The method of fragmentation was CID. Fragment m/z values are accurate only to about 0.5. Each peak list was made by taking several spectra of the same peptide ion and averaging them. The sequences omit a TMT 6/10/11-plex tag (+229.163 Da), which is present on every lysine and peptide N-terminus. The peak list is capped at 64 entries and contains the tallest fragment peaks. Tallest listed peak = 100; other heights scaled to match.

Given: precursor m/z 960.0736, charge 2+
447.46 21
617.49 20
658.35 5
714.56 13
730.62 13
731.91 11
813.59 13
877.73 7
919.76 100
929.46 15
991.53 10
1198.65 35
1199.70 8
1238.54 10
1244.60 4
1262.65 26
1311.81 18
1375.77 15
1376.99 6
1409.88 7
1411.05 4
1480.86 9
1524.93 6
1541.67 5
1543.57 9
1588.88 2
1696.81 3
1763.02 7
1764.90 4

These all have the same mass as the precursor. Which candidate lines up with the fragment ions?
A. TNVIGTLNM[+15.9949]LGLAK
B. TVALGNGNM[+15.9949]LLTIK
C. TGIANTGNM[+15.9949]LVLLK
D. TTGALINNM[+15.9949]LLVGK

Choose A, TNVIGTLNM[+15.9949]LGLAK. Number of matched b and y ions: 10 for A, 2 for B, 3 for C and 2 for D.

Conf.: near certain, 99%
Matched peaks: y10 at 1262.65, y2 at 447.46, y4 at 617.49, y11 at 1375.77, y5 at 730.62, b5 at 714.56, y7 at 991.53, y6 at 877.73, y10-H2O at 1244.60, y13 at 1588.88